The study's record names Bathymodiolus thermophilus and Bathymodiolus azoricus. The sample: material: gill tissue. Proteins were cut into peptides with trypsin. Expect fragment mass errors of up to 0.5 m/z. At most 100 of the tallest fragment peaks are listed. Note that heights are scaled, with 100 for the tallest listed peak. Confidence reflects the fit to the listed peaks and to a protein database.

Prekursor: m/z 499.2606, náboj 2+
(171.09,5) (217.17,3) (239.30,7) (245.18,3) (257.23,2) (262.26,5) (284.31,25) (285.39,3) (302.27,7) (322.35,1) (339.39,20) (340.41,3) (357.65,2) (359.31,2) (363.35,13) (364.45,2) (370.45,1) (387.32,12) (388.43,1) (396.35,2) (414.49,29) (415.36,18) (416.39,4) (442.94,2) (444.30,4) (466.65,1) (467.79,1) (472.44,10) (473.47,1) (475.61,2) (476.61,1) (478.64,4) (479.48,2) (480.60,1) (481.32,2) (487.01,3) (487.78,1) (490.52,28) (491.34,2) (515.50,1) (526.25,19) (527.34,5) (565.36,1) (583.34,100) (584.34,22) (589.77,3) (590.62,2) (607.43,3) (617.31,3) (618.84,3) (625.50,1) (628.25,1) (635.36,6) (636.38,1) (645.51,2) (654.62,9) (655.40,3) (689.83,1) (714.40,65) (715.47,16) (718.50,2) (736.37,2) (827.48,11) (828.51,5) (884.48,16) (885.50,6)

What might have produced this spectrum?
IGLMGYTSR - high, 99%

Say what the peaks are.
y5 583.34
y6 714.40
y7^2 414.49
precursor-18^2 490.52
b3 284.31
y5 iso1 584.34
y4 526.25
y8 884.48
y6 iso1 715.47
y3 363.35
a4 387.32
y7 827.48
b5 472.44
b6 635.36
y8 iso1 885.50
b2 171.09
y7 iso1 828.51
y4 iso1 527.34
y2 262.26
a5 444.30
b6-18 617.31
a6 607.43
y2-17 245.18
b7-18 718.50
y3 iso1 364.45
b6 iso1 636.38
b5 iso1 473.47

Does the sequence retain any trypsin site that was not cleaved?
None were missed.

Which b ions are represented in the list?
b2, b3, b5 and b6.